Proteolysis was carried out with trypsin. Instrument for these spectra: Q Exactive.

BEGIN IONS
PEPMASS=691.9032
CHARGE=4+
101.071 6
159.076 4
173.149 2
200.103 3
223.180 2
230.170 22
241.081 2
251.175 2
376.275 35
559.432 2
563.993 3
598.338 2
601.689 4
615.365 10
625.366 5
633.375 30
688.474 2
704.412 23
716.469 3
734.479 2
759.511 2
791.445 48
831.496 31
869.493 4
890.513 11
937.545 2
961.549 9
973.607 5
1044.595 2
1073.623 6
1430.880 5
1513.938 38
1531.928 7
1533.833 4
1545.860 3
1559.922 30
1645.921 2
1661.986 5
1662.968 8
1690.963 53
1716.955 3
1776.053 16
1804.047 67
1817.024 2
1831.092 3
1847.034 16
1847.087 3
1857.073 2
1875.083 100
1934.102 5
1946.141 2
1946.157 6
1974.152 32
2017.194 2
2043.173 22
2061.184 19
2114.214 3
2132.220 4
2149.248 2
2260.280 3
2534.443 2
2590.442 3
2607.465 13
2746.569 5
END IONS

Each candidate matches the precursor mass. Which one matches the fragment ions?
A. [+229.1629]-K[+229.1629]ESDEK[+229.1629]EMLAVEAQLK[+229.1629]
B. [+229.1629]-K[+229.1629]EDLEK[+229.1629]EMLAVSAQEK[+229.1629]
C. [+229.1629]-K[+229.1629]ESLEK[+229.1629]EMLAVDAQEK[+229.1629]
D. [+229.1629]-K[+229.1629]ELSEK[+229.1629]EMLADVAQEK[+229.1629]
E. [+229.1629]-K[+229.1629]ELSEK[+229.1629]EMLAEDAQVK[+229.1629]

[+229.1629]-K[+229.1629]EDLEK[+229.1629]EMLAVSAQEK[+229.1629] (B). The matched b and y ions number 3 for A, 19 for B, 12 for C, 11 for D and 6 for E.

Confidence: confident
Labelled peaks: 101.071 (Q immonium), 159.076 (internal SA), 200.103 (internal AQ), 230.170 (tag ion), 376.275 (y1+), 559.432 (a1+), 615.365 (y3-H2O+), 633.375 (y3+), 688.474 (a2+), 704.412 (y4+), 716.469 (b2+), 791.445 (y5+), 831.496 (b3+), 890.513 (y6+), 961.549 (y7+), 1073.623 (b5+), 1430.880 (b6+), 1531.928 (a7+), 1559.922 (b7+), 1662.968 (a8+), 1690.963 (b8+), 1776.053 (a9+), 1804.047 (b9+), 1847.087 (a10+), 1857.073 (b10-H2O+), 1875.083 (b10+), 1934.102 (y13+), 1946.157 (a11+), 1974.152 (b11+), 2043.173 (b12-H2O+), 2061.184 (b12+), 2114.214 (b13-H2O+), 2132.220 (b13+), 2260.280 (b14+)